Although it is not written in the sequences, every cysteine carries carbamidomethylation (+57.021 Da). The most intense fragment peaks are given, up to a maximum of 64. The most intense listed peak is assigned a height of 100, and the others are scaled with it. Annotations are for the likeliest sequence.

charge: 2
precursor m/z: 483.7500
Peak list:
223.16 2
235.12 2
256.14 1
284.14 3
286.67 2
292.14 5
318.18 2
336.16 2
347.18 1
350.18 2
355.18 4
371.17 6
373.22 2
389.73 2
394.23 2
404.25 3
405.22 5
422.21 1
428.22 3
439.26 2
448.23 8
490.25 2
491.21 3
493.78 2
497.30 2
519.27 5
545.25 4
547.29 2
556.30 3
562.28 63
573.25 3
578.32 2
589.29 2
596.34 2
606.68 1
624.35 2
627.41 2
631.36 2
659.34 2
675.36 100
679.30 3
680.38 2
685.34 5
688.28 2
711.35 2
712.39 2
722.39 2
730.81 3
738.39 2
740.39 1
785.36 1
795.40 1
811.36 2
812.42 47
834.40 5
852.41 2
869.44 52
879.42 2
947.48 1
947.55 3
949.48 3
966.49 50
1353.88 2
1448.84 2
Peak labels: 448.23 (y3); 562.28 (y4); 675.36 (y5); 812.42 (y6); 869.44 (y7); 292.14 (b3); 405.22 (b4); 519.27 (b5); 679.30 (b6); 545.25 (y4-NH3); 795.40 (y6-NH3); 852.41 (y7-NH3); 966.49 (parent); 422.21 (int. GHIN)
Ranked matches:
- PGHINCIR [firm, 99%]
PTMs: only the fixed ones | Formula: C40H67N15O11S | Monoisotopic mass: 965.4865 Da | Precursor error: -1.1 ppm | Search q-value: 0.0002 | Protein: DNA-directed RNA polymerase II subunit RPB1 (Polr2a, P08775) | Protein's organism: Mus musculus | Neutral mass: 965.485 Da | Specificity: one end was not made by the enzyme | Residues whose order the peaks leave open: I7-R8

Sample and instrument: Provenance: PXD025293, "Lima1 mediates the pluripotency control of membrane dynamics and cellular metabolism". The sample analysed here came from Mus musculus. Sample conditions: treatment: proximity-dependent biotinylation of Lima1 interactors; extract: anti-biotin antibody enrichment of biotinylated peptides. The enzyme used for digestion was trypsin. Mass spectrometer used: timsTOF Pro. Multiply charged fragments may be listed at their singly charged m/z, since the data were charge-deconvoluted.